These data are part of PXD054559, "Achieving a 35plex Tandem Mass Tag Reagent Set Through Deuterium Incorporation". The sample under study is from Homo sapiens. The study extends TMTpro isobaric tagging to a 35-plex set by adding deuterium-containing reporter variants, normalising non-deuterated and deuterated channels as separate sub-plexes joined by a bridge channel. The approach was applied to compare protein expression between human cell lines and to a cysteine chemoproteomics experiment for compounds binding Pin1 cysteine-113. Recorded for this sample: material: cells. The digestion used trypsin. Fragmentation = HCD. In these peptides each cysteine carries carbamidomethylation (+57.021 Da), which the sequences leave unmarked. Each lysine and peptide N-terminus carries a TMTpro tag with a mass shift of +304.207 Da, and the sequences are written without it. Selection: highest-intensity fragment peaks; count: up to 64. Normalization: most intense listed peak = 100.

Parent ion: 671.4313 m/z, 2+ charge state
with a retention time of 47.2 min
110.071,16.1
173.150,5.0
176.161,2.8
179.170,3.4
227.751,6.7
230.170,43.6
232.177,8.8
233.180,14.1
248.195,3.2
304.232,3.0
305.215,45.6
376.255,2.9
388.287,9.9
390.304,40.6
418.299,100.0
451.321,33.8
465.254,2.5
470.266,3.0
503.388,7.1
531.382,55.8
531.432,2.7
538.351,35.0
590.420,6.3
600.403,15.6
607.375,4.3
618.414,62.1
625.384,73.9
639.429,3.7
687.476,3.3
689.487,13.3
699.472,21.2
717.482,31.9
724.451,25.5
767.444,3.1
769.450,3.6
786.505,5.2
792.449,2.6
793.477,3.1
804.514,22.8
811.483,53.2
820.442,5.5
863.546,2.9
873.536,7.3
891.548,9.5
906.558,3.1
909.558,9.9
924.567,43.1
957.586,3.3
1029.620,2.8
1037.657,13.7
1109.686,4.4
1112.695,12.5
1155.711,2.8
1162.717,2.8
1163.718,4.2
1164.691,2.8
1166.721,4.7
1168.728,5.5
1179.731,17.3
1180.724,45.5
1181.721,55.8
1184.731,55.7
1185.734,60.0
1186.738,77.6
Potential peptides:
1. LLSVSSK: 0.99
Modifications: only the fixed ones; Elemental formula: C48[13C]14H110N10[15N]4O17; Theoretical neutral mass: 1340.8524 Da; Precursor error: -3.3 ppm; Intensity explained: 58%; Cleavages seen: 6 of 6; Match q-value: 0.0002; Source protein: Ubiquitin carboxyl-terminal hydrolase 47 (USP47, Q96K76); Position in protein: 773-779; Organism: Homo sapiens; Precursor neutral mass: 1340.848 Da
Assigned peaks:
ion	m/z
b1	418.299
y3	625.384
b3	618.414
b2	531.382
y5	811.483
whole tag	305.215
y6	924.567
a1	390.304
y2	538.351
y1	451.321
b4	717.482
y4	724.451
b5	804.514
b4-H2O	699.472
b3-H2O	600.403
a4	689.487
b6	891.548
b6-H2O	873.536
a2	503.388
a3	590.420
b5-H2O	786.505
y3-H2O	607.375
y5-H2O	793.477
y6-H2O	906.558
a6	863.546